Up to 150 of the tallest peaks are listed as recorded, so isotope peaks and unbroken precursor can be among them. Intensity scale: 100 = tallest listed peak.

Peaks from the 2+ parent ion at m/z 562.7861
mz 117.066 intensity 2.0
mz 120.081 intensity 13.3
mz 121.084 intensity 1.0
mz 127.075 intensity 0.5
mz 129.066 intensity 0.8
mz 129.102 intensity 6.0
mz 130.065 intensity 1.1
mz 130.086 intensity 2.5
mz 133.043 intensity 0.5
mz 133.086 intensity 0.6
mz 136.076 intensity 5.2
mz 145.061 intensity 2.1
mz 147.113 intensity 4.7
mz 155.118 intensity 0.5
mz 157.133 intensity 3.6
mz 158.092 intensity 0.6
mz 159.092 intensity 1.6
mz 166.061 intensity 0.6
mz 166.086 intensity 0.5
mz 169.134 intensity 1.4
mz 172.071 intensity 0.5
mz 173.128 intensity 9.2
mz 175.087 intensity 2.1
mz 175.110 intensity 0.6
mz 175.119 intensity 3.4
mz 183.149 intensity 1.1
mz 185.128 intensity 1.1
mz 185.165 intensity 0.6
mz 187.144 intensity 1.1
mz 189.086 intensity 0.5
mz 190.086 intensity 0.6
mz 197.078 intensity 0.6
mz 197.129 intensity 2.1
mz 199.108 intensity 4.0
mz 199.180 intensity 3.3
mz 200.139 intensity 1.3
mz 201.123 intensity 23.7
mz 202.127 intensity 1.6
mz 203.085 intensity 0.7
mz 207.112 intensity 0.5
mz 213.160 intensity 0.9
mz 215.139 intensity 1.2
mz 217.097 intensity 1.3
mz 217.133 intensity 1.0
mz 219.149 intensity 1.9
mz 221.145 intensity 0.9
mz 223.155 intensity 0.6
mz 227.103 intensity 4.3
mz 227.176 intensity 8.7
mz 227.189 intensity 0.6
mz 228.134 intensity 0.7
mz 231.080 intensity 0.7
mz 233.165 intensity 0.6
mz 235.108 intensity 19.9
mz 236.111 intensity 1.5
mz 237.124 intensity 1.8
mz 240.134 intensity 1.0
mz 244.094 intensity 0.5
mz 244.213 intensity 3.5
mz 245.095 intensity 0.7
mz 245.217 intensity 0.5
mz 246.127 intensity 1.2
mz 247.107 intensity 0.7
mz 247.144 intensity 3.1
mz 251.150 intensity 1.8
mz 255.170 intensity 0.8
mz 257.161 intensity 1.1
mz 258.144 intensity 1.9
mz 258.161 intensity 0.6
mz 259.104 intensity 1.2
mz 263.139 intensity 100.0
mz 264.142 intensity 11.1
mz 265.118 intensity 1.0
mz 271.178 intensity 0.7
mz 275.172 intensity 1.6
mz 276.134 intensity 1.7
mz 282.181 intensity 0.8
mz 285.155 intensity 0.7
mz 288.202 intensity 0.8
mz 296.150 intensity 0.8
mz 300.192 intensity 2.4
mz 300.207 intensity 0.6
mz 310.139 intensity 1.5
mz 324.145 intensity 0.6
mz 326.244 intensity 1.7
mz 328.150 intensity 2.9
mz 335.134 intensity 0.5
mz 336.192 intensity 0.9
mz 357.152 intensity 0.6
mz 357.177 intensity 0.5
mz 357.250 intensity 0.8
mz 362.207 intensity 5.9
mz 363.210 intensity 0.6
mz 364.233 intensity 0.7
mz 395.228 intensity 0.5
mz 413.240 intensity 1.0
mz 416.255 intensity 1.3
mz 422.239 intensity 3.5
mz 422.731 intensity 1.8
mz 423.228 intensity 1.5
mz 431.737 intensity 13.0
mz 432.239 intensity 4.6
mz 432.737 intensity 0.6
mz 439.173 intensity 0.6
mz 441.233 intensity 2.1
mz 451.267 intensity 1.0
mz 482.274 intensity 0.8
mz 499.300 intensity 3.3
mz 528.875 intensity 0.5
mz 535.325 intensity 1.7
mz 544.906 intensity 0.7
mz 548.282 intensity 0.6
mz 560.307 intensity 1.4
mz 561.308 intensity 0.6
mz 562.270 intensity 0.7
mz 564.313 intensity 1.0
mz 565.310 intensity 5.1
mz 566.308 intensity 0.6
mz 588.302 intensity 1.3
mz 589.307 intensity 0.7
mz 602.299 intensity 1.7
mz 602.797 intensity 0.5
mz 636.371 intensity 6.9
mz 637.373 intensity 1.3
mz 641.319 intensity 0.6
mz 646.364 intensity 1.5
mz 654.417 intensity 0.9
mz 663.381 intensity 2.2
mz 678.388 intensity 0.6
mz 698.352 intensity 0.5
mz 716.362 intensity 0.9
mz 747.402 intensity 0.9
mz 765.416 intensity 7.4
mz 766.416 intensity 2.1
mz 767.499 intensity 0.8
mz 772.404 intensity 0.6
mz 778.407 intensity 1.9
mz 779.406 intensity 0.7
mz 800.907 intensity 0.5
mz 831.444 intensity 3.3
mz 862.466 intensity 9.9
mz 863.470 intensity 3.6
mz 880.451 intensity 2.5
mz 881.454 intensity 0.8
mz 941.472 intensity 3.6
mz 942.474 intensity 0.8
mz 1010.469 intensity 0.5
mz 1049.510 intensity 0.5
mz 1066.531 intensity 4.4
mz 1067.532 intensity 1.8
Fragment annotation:
a2: 235.108
immonium F: 120.081
y7 2+: 431.737
y7: 862.466
y6: 765.416
y5: 636.371
y1-H2O: 129.102
internal TLF: 362.207
y1: 147.113
y7 2+ 13C: 432.239
y7 13C: 863.470
y3: 422.239
internal PET: 328.150
y1-NH3: 130.086
internal PETL: 441.233
y6 13C: 766.416
y2-NH3: 258.144
y7-H2O 2+: 422.731
y4: 535.325
y2: 275.172
a2 13C: 236.111
internal PET-H2O: 310.139
y5 13C: 637.373
internal PETLF: 588.302
y2-H2O: 257.161
immonium F 13C: 121.084
internal PETLFQ: 716.362
y6-H2O: 747.402
internal PETLF 13C: 589.307
b2-H2O: 245.095
internal TLF 13C: 363.210
y7 2+ 13C2: 432.737
Plausible peptides: {"DFPETLFQK": "very strong, 99%"}
Chemical formula: C53H77N11O16
Calculated monoisotopic mass: 1123.5550 Da
Mass error: +2.4 ppm
Matched intensity: 30%
Backbone bonds with an ion: 7 of 8
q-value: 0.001
Taxon: Entamoeba histolytica
Neutral mass: 1123.558 Da
Residues whose order the peaks leave open: D1-F2

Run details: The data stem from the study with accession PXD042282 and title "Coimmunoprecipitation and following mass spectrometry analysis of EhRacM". The sample analysed here came from Entamoeba histolytica HM-1:IMSS. Conditions of this sample: strain: HM-1:IMSS; material: trophozoites; genotype: HA-EhRacM overexpression; treatment: DSP crosslinking; medium: BIS medium; extract: anti-HA co-immunoprecipitation eluate. The protease used was trypsin. Data acquired on Orbitrap Fusion Lumos.